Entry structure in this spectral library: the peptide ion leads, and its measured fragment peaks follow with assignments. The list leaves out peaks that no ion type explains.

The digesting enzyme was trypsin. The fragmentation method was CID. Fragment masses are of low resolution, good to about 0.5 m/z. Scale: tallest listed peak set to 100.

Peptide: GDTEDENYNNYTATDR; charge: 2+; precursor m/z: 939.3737
385.2 (5) "b4-H2O+"
391.2 (29) "y3+"
444.3 (5) "y4-H2O+"
462.3 (38) "y4+"
463.3 (5) "y4+ isotope"
500.3 (9) "b5-H2O+"
518.2 (6) "b5+"
545.3 (9) "y5-H2O+"
563.4 (93) "y5+"
564.3 (11) "y5+ isotope"
629.2 (13) "b6-H2O+"
647.3 (16) "b6+"
708.4 (7) "y6-H2O+"
726.4 (62) "y6+"
727.4 (15) "y6+ isotope"
743.4 (9) "b7-H2O+"
744.3 (18) "b7-NH3+"
761.4 (8) "b7+"
803.2 (11) "y13++"
823.5 (6) "y7-NH3+"
840.5 (44) "y7+"
841.6 (10) "y7+ isotope"
853.6 (14) "y14++"
907.4 (39) "b8-NH3+"
924.4 (35) "b8+"
925.3 (10) "b8+ isotope"
954.5 (100) "y8+"
955.5 (34) "y8+ isotope"
1020.4 (5) "b9-H2O+"
1021.5 (9) "b9-NH3+"
1038.5 (9) "b9+"
1100.6 (5) "y9-NH3+"
1117.6 (80) "y9+"
1118.6 (29) "y9+ isotope"
1135.6 (11) "b10-NH3+"
1152.6 (15) "b10+"
1153.6 (6) "b10+ isotope"
1214.7 (7) "y10-NH3+"
1231.7 (56) "y10+"
1232.7 (27) "y10+ isotope"
1297.5 (13) "b11-H2O+"
1298.5 (38) "b11-NH3+"
1299.6 (11) "b11-NH3+ isotope"
1315.6 (30) "b11+"
1316.6 (16) "b11+ isotope"
1343.6 (5) "y11-NH3+"
1360.8 (23) "y11+"
1361.7 (10) "y11+ isotope"
1398.7 (6) "b12-H2O+"
1399.6 (13) "b12-NH3+"
1400.7 (8) "b12-NH3+ isotope"
1416.7 (13) "b12+"
1417.7 (7) "b12+ isotope"
1458.8 (6) "y12-NH3+"
1469.8 (7) "b13-H2O+"
1470.6 (13) "b13-NH3+"
1471.7 (6) "b13-NH3+ isotope"
1475.8 (23) "y12+"
1476.7 (13) "y12+ isotope"
1487.6 (11) "b13+"
1488.7 (6) "b13+ isotope"
1571.8 (5) "b14-NH3+"
Probability correct: 99%

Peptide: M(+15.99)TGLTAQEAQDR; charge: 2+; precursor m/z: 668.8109
249.0 (10) "b2+"
290.2 (4) "y2+"
306.1 (8) "b3+"
391.2 (6) "a4+"
418.2 (13) "y3+"
489.3 (18) "y4+"
502.3 (6) "b5-H2O+"
520.2 (9) "b5+"
521.1 (3) "b5+ isotope"
573.3 (9) "b6-H2O+"
574.5 (4) "b6-H2O+ isotope"
591.4 (5) "b6+"
618.3 (19) "y5+"
619.3 (3) "y5+ isotope"
659.9 (100) "p-H2O++"
701.3 (3) "b7-H2O+"
719.4 (4) "b7+"
729.4 (2) "y6-NH3+"
746.4 (24) "y6+"
747.4 (12) "y6+ isotope"
817.4 (42) "y7+"
818.4 (14) "y7+ isotope"
830.5 (6) "b8-H2O+"
848.3 (6) "b8+"
849.5 (2) "b8+ isotope"
918.5 (55) "y8+"
1029.5 (4) "b10-H2O+"
1031.6 (7) "y9+"
1032.6 (3) "y9+ isotope"
1047.6 (2) "b10+"
1088.7 (16) "y10+"
1089.6 (9) "y10+ isotope"
1162.6 (4) "b11+"
1163.7 (2) "b11+ isotope"
Probability correct: 99%

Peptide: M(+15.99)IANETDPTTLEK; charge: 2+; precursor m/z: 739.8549
233.1 (26) "a2+"
261.2 (22) "b2+"
276.3 (7) "y2+"
332.2 (31) "b3+"
389.3 (17) "y3+"
446.3 (11) "b4+"
490.3 (13) "y4+"
557.4 (5) "b5-H2O+"
574.5 (11) "y10++"
575.3 (31) "b5+"
576.5 (9) "b5+ isotope"
591.5 (10) "y5+"
609.8 (10) "y11++"
676.4 (9) "b6+"
688.5 (73) "y6+"
689.5 (26) "y6+ isotope"
730.8 (35) "p-H2O++"
774.4 (10) "b7-NH3+"
791.5 (26) "b7+"
792.4 (14) "b7+ isotope"
803.5 (53) "y7+"
804.6 (16) "y7+ isotope"
904.6 (100) "y8+"
905.6 (33) "y8+ isotope"
1015.6 (7) "y9-H2O+"
1033.7 (59) "y9+"
1034.7 (15) "y9+ isotope"
1090.7 (6) "b10+"
1147.7 (93) "y10+"
1148.7 (48) "y10+ isotope"
1200.7 (5) "y11-H2O+"
1218.7 (94) "y11+"
1219.6 (47) "y11+ isotope"
1331.8 (5) "y12+"
1332.8 (12) "b12+"
Probability correct: 99%

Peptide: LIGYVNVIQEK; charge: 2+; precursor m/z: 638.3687
199.2 (11) "a2+"
227.3 (9) "b2+"
404.2 (15) "y3+"
405.1 (2) "y3+ isotope"
419.3 (12) "a4+"
517.4 (12) "y4+"
525.4 (6) "y9++"
546.5 (15) "b5+"
547.5 (2) "b5+ isotope"
582.0 (8) "y10++"
730.4 (37) "y6+"
731.5 (9) "y6+ isotope"
742.6 (4) "b7-NH3+"
829.5 (24) "y7+"
830.5 (10) "y7+ isotope"
844.5 (3) "a8+"
855.5 (3) "b8-NH3+"
872.5 (10) "b8+"
873.6 (5) "b8+ isotope"
992.5 (5) "y8+"
1000.5 (4) "b9+"
1001.6 (2) "b9+ isotope"
1049.6 (100) "y9+"
1050.7 (40) "y9+ isotope"
1129.5 (3) "b10+"
Probability correct: 99%

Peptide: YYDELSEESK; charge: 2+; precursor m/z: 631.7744
299.1 (32) "a2+"
327.1 (12) "b2+"
345.2 (4) "y3-H2O+"
363.2 (2) "y3+"
442.2 (11) "b3+"
443.2 (2) "b3+ isotope"
492.3 (6) "y4+"
493.3 (2) "y4+ isotope"
550.3 (2) "y9++"
553.3 (3) "b4-H2O+"
571.2 (6) "b4+"
579.3 (38) "y5+"
580.4 (6) "y5+ isotope"
622.7 (14) "p-H2O++"
666.3 (2) "b5-H2O+"
684.4 (10) "b5+"
685.5 (4) "b5+ isotope"
692.4 (17) "y6+"
693.5 (2) "y6+ isotope"
771.3 (2) "b6+"
821.5 (20) "y7+"
822.5 (2) "y7+ isotope"
918.5 (3) "y8-H2O+"
936.5 (100) "y8+"
937.5 (32) "y8+ isotope"
1029.6 (3) "b8+"
1030.6 (1) "b8+ isotope"
1099.6 (6) "y9+"
1100.6 (3) "y9+ isotope"
Probability correct: 99%